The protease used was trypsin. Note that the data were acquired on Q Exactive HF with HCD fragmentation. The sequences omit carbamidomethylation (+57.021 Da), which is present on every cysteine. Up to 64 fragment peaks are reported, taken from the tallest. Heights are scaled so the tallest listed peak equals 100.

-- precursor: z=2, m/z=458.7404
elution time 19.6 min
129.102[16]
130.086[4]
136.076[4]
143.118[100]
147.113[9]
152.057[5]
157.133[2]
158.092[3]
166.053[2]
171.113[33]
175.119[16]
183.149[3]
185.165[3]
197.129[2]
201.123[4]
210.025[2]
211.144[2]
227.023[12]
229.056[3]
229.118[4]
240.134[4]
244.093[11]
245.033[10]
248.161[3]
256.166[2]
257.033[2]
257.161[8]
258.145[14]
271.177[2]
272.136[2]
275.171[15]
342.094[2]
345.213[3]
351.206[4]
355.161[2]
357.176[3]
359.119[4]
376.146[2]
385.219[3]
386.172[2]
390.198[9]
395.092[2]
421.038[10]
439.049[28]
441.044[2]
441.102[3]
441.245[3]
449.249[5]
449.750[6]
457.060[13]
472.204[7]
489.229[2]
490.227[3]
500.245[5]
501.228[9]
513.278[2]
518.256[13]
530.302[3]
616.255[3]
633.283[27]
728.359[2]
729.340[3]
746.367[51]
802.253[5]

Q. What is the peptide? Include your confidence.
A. AVLDQDQK, probability 99%

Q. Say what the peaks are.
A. y1-H2O at 129.102, y1-NH3 at 130.086, a2 at 143.118, y1 at 147.113, b2 at 171.113, int(LD-CO) at 201.123, int(LD) at 229.118, int(DQ) at 244.093, y2-H2O at 257.161, y2-NH3 at 258.145, y2 at 275.171, int(LDQ) at 357.176, int(DQD) at 359.119, y3 at 390.198, int(LDQD) at 472.204, y4-H2O at 500.245, y4-NH3 at 501.228, y4 at 518.256, y5-NH3 at 616.255, y5 at 633.283, y6-H2O at 728.359, y6-NH3 at 729.340, y6 at 746.367

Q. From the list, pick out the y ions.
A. y1, y2, y3, y4, y5 and y6.

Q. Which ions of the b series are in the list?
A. b2.

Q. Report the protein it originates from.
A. Adenosine kinase (ADK, P55263), residues 300 to 307.